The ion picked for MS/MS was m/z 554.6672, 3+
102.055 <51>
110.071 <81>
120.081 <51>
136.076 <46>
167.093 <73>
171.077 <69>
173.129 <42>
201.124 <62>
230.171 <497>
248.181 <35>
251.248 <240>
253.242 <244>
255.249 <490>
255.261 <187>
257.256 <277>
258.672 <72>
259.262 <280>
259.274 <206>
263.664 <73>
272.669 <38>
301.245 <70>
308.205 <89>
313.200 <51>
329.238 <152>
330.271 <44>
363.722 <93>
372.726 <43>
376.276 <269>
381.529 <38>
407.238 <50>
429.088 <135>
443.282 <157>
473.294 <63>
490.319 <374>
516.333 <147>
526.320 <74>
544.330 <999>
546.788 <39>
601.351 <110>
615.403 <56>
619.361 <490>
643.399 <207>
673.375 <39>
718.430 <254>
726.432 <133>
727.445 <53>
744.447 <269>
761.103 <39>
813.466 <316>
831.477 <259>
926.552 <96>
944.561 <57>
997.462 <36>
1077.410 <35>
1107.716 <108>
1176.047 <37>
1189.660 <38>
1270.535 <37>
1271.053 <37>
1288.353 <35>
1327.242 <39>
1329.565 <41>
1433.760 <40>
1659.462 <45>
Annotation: 376.276 (y1) | 490.319 (y2) | 619.361 (y3) | 718.430 (y4) | 329.238 (b1) | 443.282 (b2) | 544.330 (b3) | 643.399 (b4) | 744.447 (b5) | 831.477 (b6) | 944.561 (b7) | 473.294 (y2-NH3) | 601.351 (y3-H2O) | 526.320 (b3-H2O) | 726.432 (b5-H2O) | 813.466 (b6-H2O) | 926.552 (b7-H2O) | 301.245 (a1) | 516.333 (a3) | 615.403 (a4) | 173.129 (TV-CO internal) | 201.124 (TV internal) | 102.055 (immonium E) | 230.171 (intact tag)
Assignment: [TMT6plex]-VNTVTSLVENK[TMT6plex]
Posterior probability: 99%
Modified residues: a TMT 6/10/11-plex tag on the N-terminus and a TMT 6/10/11-plex tag on K11; Molecular formula: C67[13C]8H130N16[15N]2O23; Theoretical neutral mass: 1660.9765 Da; Mass error: +1.9 ppm; Cleavages seen: 10 of 10; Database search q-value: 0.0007; From protein: 60S ribosomal protein L7a (A0A3Q2E8Q3); Protein positions: 148-158; Species: Cyprinodon variegatus; Measured neutral mass: 1660.980 Da

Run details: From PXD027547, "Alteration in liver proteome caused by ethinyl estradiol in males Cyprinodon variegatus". Organism: Cyprinodon variegatus. Experimental condition: run type: fraction series; material: liver; sex: male; TMT mix: 5 ethinyl estradiol 100 ng/L pools and 5 solvent control (DMSO) pools; time: 7 days exposure. Protein cleavage by trypsin. MS used: LTQ Orbitrap Elite.